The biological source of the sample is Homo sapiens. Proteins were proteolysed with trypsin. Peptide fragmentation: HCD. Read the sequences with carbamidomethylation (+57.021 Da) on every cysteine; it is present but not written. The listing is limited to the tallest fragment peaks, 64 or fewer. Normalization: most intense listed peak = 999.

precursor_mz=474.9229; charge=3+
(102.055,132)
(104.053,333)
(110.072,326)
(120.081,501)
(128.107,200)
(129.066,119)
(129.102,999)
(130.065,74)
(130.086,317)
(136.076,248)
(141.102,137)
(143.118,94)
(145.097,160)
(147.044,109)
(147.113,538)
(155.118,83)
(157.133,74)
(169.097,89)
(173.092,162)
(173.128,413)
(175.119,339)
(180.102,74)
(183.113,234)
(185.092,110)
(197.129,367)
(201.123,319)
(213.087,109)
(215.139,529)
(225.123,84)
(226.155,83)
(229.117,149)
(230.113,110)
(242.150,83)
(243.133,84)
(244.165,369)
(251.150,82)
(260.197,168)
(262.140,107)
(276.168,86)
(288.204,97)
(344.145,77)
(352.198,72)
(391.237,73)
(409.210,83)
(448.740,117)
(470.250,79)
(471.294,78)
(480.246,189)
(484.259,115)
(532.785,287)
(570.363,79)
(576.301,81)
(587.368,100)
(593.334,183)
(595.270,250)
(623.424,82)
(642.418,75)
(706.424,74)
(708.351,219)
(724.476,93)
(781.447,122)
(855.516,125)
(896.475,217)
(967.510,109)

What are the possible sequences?
- VTASPAN(+0.98)GHWLLR (prob. 0.99)

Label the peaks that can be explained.
  175.119 y_1
  288.204 y_2
  587.368 y_4
  781.447 y_6
  896.475 y_7
  448.740 y_7^2
  967.510 y_8
  484.259 y_8^2
  532.785 y_9^2
  576.301 y_10^2
  201.123 b_2
  183.113 b_2-H2O
  173.128 a_2
  244.165 a_3
  110.072 imm. H

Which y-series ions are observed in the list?
y1, y2, y4, y6, y7, y8, y9 and y10.

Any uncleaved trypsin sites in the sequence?
Missed sites: 0.

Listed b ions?
b2.

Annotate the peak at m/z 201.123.
Assignment for m/z 201.123: b_2, i.e. the first 2 residues (VT), charge 1+.